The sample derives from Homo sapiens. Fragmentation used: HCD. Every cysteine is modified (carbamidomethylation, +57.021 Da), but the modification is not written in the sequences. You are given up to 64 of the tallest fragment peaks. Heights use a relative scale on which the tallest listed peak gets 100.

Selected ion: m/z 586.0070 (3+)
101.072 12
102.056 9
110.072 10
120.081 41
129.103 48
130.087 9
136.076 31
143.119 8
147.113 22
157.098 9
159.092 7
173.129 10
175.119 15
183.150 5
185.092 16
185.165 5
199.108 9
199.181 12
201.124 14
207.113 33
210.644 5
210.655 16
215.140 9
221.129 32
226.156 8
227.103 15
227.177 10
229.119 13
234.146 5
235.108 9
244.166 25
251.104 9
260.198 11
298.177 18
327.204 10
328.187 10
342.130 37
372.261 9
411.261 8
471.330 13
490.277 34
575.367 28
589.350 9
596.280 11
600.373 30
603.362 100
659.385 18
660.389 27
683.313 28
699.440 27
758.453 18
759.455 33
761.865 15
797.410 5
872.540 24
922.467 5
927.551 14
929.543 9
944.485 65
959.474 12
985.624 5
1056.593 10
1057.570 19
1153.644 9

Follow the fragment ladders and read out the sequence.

For precursor m/z 586.0070 and charge 3+: neutral mass 1754.999 Da.

Stepping through the y ions from the C-terminus, beginning from water plus a proton (19.018):
y1 147.113: +128.095 = K
y2 244.166: +97.053 = P
y3 372.261: +128.095 = K
y4 471.330: +99.069 = V
y5 600.373: +129.043 = E
y6 699.440: +99.067 = V
y8 927.551: +228.111 = maybe D + L/I, or E + V, or M + P; order not shown
y9 1056.593: +129.042 = E
y10 1153.644: +97.051 = P
Final y -> MH+: 602.36 = residues not identified by this step

b series, N-terminal residue first, counted from a proton (1.007):
b ion 490.277: +489.270 = residues not identified by this step
b ion 603.362: +113.085 = L/I
b ion 944.485: +341.123 = residues not identified by this step
b ion 1057.570: +113.085 = L/I

b 944.485 plus y 927.551 differs from the neutral mass plus two protons by 115.02 = D

Result: <489.270>LPEDLVEVKPK, incomplete where a mass is shown. L stands for leucine or isoleucine, which have the same mass.

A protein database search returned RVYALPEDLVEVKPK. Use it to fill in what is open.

RVYA weighs 489.270, for the gap of 489.270.
Its calculated mass is 1754.993 Da, and the precursor gives 1754.999.

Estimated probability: 0.99
Peak labels: y1 147.113 | y2 244.166 | y3 372.261 | y4 471.330 | y5 600.373 | y6 699.440 | y8 927.551 | y9 1056.593 | y10 1153.644 | b4 490.277 | b5 603.362 | b8 944.485 | b9 1057.570 | y1-H2O 129.103 | y1-NH3 130.087 | y2-H2O 226.156 | y12-H2O²⁺ 660.389 | a5 575.367 | DLV internal 328.187 | PED internal 342.130 | imm E 102.056 | imm Y 136.076